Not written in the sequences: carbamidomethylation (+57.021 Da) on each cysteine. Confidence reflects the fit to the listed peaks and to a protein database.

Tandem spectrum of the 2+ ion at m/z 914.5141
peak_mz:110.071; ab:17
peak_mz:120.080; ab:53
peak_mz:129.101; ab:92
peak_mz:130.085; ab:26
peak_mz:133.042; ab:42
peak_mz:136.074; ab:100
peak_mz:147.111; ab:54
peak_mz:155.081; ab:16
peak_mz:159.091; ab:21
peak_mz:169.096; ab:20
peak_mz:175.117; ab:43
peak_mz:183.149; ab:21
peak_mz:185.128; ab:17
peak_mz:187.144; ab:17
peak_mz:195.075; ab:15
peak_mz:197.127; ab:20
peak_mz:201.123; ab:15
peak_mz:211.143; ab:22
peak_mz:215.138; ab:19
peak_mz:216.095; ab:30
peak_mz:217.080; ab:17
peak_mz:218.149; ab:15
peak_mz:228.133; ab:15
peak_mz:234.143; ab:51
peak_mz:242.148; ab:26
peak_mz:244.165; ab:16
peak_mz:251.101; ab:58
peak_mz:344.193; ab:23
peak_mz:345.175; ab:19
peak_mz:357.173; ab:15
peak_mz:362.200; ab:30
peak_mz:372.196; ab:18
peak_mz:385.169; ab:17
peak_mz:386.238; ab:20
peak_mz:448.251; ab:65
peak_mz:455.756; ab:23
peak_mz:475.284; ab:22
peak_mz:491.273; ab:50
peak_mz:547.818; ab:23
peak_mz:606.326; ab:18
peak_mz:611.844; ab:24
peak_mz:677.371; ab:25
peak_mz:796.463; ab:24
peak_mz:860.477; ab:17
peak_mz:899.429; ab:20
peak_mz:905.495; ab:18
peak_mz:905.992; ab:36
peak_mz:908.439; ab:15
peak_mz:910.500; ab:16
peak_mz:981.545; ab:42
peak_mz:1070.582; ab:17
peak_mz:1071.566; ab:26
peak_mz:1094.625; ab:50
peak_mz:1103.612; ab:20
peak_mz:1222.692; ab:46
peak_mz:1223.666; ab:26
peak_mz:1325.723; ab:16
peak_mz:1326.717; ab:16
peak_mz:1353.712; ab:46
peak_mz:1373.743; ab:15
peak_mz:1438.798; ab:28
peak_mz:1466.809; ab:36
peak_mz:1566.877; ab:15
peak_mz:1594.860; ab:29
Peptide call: NTRPTIINALQMLQSK
Certainty: near certain
Mods: none
Molecular formula: C78H138N24O24S
Cleavages seen: 11 of 15
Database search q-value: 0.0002
Observed mass: 1827.014 Da
Ion assignments:
y_1: 147.111
y_2: 234.143
y_3: 362.200
y_4: 475.284
y_5: 606.326
b_2: 216.095
b_3: 372.196
b_7: 796.463
b_8: 910.500
b_8^2: 455.756
b_9: 981.545
b_9^2: 491.273
b_10: 1094.625
b_10^2: 547.818
b_11: 1222.692
b_11^2: 611.844
b_12: 1353.712
b_12^2: 677.371
b_13: 1466.809
b_14: 1594.860
y_1-H2O: 129.101
y_1-NH3: 130.085
y_3-H2O: 344.193
y_3-NH3: 345.175
y_13-H2O: 1438.798
a_12: 1325.723
precursor-H2O^2: 905.495
precursor-NH3^2: 905.992
int AL: 185.128
int TI-CO: 187.144
int TI-H2O: 197.127
int TI: 215.138
int IN: 228.133
int LQ: 242.148
a_12 M+1: 1326.717

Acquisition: Protease for the digest: trypsin. Acquired on Orbitrap Exploris 480 with HCD.